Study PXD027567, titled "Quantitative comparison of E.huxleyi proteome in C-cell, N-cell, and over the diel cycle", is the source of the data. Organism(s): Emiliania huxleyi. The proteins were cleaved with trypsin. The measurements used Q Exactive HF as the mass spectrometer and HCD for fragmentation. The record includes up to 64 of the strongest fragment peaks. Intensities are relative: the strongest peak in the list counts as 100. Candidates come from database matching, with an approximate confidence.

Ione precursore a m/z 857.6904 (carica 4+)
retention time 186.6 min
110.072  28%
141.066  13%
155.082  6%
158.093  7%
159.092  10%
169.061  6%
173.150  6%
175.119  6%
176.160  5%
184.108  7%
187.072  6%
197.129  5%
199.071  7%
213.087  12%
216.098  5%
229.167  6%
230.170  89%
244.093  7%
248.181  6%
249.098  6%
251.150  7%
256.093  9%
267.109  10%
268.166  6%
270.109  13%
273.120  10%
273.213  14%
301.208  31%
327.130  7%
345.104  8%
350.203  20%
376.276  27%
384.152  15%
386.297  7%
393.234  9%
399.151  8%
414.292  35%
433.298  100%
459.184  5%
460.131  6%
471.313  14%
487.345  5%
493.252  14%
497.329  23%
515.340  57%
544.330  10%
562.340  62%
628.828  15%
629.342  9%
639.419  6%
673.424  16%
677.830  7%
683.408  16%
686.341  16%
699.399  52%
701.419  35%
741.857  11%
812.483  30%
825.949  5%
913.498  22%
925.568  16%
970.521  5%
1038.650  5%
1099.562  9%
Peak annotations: 376.28 -> y1; 433.30 -> y2; 562.34 -> y3; 699.40 -> y4; 350.20 -> y4^2; 812.48 -> y5; 925.57 -> y6; 1038.65 -> y7; 301.21 -> b1; 414.29 -> b2; 515.34 -> b3; 701.42 -> b4; 913.50 -> b6; 970.52 -> b7; 1099.56 -> b8; 544.33 -> y3-18; 497.33 -> b3-18; 683.41 -> b4-18; 273.21 -> a1; 386.30 -> a2; 487.35 -> a3; 673.42 -> a4; 169.06 -> int(GE-18); 187.07 -> int(GE); 213.09 -> int(PD); 216.10 -> int(DQ-28); 244.09 -> int(DQ); 249.10 -> int(HE-18); 251.15 -> int(LH); 267.11 -> int(HE); 270.11 -> int(PDG); 345.10 -> int(DDGG); 399.15 -> int(PDGE); 110.07 -> Imm-H; 159.09 -> Imm-W; 230.17 -> tag ion
Call: [TMT6plex]-ALTWPDGEGM[Oxidation]DQIVDDGGDATLLLHEGK[TMT6plex] - 0.90
Chemical formula: C143[13C]8H237N35[15N]2O51S
Calculated monoisotopic mass: 3426.7019 Da
Error: +8.9 ppm
Share of listed intensity explained: 77%
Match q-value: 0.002
Measured neutral mass: 3426.732 Da